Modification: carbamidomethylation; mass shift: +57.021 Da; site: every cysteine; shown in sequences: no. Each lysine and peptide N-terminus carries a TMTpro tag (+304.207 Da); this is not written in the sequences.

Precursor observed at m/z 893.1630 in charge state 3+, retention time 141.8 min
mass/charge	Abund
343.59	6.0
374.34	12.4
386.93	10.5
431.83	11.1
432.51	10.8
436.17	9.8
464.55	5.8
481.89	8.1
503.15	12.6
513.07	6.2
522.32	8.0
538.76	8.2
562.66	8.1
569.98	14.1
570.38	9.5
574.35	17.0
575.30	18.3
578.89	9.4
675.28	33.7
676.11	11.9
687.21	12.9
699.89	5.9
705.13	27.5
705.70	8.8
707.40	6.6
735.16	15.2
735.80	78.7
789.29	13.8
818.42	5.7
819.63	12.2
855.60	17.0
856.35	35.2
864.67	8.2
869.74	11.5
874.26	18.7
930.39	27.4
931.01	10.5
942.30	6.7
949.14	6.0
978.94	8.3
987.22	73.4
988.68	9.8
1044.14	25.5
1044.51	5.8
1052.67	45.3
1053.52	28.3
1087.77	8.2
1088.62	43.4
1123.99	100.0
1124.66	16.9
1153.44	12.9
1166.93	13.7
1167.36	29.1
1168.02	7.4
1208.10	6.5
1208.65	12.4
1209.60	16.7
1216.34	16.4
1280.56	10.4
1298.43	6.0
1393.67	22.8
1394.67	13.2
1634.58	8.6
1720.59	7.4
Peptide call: GTVLPVATIQNASTAMLMAASVAR
Certainty: 0.90
Matched intensity: 53%; Backbone bonds with an ion: 13 of 23; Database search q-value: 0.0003; Taxon: Mus musculus
Fragment assignments:
1123.99 b20++
735.80 b12++
987.22 b17++
1052.67 b18++
856.35 b15-H2O++
675.28 b4
1167.36 b21++
705.13 y7
930.39 b16++
1393.67 y14
574.35 y6
1394.67 y14 isotope
503.15 y5
1208.65 y12
676.11 b4 isotope
386.93 b5++
578.89 b9++
1634.58 y16
522.32 b8++
699.89 b11++
818.42 y8

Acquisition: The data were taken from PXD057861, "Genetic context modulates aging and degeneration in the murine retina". Sample from Mus musculus. Digestion: trypsin. Note that the data were acquired on Orbitrap Eclipse with CID fragmentation. Expect fragment mass errors of up to 0.5 m/z.